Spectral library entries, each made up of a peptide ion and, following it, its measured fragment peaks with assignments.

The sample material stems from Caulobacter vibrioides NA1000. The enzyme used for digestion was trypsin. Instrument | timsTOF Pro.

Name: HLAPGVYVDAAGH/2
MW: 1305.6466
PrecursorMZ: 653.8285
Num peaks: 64
223.154 13 a2
225.097 2
226.098 3
234.119 3
251.150 10 b2
284.131 4 y3
300.190 2
302.180 3
303.202 3
304.174 10 b3-H2O
304.185 5
322.185 21 b3
342.212 3
344.145 4
355.170 8 y4
362.152 2
389.222 3
417.209 2 internal PGVY
417.229 2
420.229 3
436.209 2
441.218 2
457.252 3
463.205 2
470.197 7 y5
493.739 4
532.311 7
541.324 8
551.803 2
562.273 4
569.272 3 y6
601.351 2
627.344 6
632.309 3
637.326 6
644.390 5
644.822 3 parent-H2O(2+)
645.328 3 parent-NH3(2+)
664.428 2
702.337 3
710.430 3
732.329 7 y7
752.411 3
773.382 3
775.427 3
778.445 5
831.405 3 y8
843.541 12
844.405 3
848.399 2
889.432 4
963.527 12
968.457 2
985.476 36 y10
1056.505 30 y11
1081.641 7
1094.567 4 b11
1151.589 5 b12
1170.599 3
1186.613 4
1287.709 5
1290.684 10
1305.731 44
1306.650 100 parent
Chance of being right: 0.99

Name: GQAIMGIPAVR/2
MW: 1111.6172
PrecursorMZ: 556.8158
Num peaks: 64
201.124 13
258.124 11
285.186 10
354.185 15
369.184 10
387.244 7
390.217 11
412.211 9
414.232 13
425.248 12 y4-NH3
433.146 8
442.276 80 y4
443.212 11
443.262 10
453.671 13
474.268 15
474.682 15
483.694 13
491.225 12
492.233 18
512.282 10
517.316 10
519.176 7
519.291 13
519.768 9
538.337 9 y5-NH3
541.227 7
589.308 11
603.344 13
609.443 9
612.380 91 y6
612.410 13
618.822 11
628.319 12
628.343 7
645.329 17
684.327 28
699.345 7
712.332 9
716.365 15
735.259 14
743.419 100 y7
743.513 10
744.412 77
760.391 8
768.399 11 b8
773.389 84
784.433 9
798.398 9
806.400 8
809.393 13
820.546 10
847.442 11
856.484 11
856.510 36 y8
857.401 9
870.452 12
883.432 9
886.470 12
927.537 61 y9
942.451 10
969.486 7
973.459 7
981.419 8
Chance of being right: 0.99

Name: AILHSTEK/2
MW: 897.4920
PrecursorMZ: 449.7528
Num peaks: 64
223.152 2
225.096 3 internal HS
234.120 3
249.159 1
251.147 9 internal LH
258.142 4 y2-H2O
276.151 4 y2
296.136 1
300.116 2
308.134 3 internal HST-H2O
320.170 2 internal LHS-H2O
326.143 2 internal HST
336.128 1
338.179 6 internal LHS
348.684 2 y6-H2O(2+)
359.192 2 y3-H2O
364.232 2 internal ILH
377.202 11 y3
392.220 2
403.205 2
407.275 6 a4
411.184 2
421.217 4
428.211 1
435.269 7 b4
437.173 4
439.227 4 internal LHST
446.221 5 y4-H2O
455.187 11 internal HSTE
464.232 48 y4
473.196 4
494.306 2 a5
504.291 1 b5-H2O
505.232 1
522.300 5 b5
524.247 2
540.274 3
550.259 5
560.311 2
565.271 4
568.270 11
583.281 18 y5-H2O
586.280 4
587.325 4
595.353 1 a6
601.291 77 y5
602.314 1
605.336 7 b6-H2O
623.353 3 b6
660.348 2
670.350 1
678.351 3
681.351 2
696.347 2
696.363 12 y6-H2O
714.375 100 y6
724.361 2
724.396 1 a7
734.380 5 b7-H2O
752.390 6 b7
770.409 1
827.459 14 y7
880.480 3
898.497 24 parent
Chance of being right: 0.99